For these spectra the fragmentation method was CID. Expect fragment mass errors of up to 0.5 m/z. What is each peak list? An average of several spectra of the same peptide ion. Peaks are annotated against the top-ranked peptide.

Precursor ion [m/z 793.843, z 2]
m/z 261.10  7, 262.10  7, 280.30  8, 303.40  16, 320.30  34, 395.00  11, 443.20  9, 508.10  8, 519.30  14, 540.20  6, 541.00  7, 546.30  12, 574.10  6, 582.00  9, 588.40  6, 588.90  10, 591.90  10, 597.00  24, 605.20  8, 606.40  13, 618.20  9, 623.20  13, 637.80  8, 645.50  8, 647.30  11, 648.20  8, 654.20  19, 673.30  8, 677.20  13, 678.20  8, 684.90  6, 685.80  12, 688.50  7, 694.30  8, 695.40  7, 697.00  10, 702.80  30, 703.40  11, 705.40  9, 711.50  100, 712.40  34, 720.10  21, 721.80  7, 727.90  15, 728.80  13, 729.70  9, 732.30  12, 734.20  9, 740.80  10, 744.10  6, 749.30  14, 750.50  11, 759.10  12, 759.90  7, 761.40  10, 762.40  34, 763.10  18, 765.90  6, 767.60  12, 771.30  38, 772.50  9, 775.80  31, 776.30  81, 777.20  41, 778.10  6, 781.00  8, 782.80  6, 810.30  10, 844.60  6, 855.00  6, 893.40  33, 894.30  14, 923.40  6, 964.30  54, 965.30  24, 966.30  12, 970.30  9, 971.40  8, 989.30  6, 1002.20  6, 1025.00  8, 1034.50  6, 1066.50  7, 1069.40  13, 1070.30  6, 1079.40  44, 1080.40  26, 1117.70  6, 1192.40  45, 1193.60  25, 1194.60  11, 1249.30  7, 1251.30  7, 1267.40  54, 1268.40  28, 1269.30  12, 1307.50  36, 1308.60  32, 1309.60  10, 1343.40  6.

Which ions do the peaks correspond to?
280.30 -> y2+ | 395.00 -> y3+ | 508.10 -> y4+ | 623.20 -> y5+ | 694.30 -> y6+ | 1267.40 -> y11+ | 320.30 -> b2+ | 546.30 -> b4+ | 647.30 -> b5+ | 762.40 -> b6+ | 893.40 -> b7+ | 964.30 -> b8+ | 1079.40 -> b9+ | 1192.40 -> b10+ | 1307.50 -> b11+ | 711.50 -> b12++ | 262.10 -> y2-H2O+ | 605.20 -> y5-H2O+ | 677.20 -> y6-NH3+ | 923.40 -> y8-NH3+ | 894.30 -> b7+ iso1 | 965.30 -> b8+ iso1 | 1080.40 -> b9+ iso1 | 1193.60 -> b10+ iso1 | 1268.40 -> y11+ iso1 | 1308.60 -> b11+ iso1

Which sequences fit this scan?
{"YRPETDMADLDNF": "99%"}

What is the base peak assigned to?
m/z 711.50 = b12++; the first 12 residues (YRPETDMADLDN), charge 2+.